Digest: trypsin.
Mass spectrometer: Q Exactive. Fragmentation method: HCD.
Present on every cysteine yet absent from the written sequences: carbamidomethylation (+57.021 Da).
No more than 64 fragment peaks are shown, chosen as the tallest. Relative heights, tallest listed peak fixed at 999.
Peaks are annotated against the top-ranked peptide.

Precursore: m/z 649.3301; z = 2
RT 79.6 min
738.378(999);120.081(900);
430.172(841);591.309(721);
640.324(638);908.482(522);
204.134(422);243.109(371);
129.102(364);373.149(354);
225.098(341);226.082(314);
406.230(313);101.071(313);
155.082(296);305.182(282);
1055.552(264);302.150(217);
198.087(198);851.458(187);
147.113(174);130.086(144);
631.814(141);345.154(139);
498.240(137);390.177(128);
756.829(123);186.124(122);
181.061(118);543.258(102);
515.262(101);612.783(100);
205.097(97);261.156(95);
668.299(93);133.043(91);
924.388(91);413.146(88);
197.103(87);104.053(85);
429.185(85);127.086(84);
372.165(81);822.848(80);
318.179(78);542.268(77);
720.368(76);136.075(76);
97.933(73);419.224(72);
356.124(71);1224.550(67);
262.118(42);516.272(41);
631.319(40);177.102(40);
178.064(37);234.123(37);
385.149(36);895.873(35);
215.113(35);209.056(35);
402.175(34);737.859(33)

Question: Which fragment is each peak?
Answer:
147.113  y1+ +K
204.134  y2+ +G
305.182  y3+ +T
406.230  y4+ +T
591.309  y6+ +GQ
738.378  y7+ +F
851.458  y8+ +L
908.482  y9+ +G
1055.552  y10+ +F
243.109  b2+ +QN
390.177  b3+ +F
129.102  y1-H2O+
130.086  y1-NH3+
186.124  y2-H2O+
720.368  y7-H2O+
225.098  b2-H2O+
226.082  b2-NH3+
372.165  b3-H2O+
373.149  b3-NH3+
429.185  b4-H2O+
430.172  b4-NH3+
542.268  b5-H2O+
543.258  b5-NH3+
101.071  a1+
215.113  a2+
640.324  parent-H2O++
177.102  internal FG-CO
205.097  internal FG
234.123  internal NF-CO
262.118  internal NF
318.179  internal FGL
120.081  imm F

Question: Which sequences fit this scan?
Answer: QNFGLFGQTTGK (0.99)

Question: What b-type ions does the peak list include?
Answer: b2 and b3.